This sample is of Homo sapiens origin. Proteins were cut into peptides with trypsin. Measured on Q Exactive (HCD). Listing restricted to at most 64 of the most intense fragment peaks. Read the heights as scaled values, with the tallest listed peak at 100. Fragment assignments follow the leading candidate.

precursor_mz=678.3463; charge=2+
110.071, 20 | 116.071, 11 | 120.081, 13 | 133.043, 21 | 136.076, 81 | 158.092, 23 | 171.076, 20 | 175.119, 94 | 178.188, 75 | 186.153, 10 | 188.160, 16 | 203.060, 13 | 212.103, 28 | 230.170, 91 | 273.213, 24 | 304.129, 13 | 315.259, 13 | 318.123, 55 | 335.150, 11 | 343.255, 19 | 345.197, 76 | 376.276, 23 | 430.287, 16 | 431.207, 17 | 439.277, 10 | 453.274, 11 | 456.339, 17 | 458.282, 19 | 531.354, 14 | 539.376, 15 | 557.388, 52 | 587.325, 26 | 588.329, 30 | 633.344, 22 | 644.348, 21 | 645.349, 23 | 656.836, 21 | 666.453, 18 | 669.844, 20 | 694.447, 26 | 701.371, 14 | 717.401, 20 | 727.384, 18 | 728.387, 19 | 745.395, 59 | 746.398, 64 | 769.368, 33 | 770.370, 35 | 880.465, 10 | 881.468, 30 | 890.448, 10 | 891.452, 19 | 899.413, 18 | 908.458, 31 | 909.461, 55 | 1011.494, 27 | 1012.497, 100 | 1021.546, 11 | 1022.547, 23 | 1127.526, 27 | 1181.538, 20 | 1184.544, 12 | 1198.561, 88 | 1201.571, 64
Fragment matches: 133.04: imm. C(cam); 136.08: imm. Y; 158.09: y1-NH3; 175.12: y1; 230.17: intact tag; 318.12: y2-NH3; 335.15: y2; 345.20: b1; 430.29: a2; 431.21: y3-NH3; 458.28: b2; 587.33: b3; 644.35: b4; 717.40: a5; 727.38: b5-H2O; 745.40: b5; 769.37: y6; 880.47: a6; 890.45: b6-H2O; 908.46: b6; 1011.49: y8; 1021.55: b7
Candidate: (tmt)-DLEGTYLC(cam)R [very strong, 99%]
Modifications: a TMT 6/10/11-plex tag on the N-terminus and carbamidomethylation on C8
Explained intensity: 40%
Bond coverage: 8 of 8
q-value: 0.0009
Protein match: Intercellular adhesion molecule 1 (ICAM1, P05362)
Residues: 450-458
Protein's organism: Homo sapiens
Residues the ladder does not order: none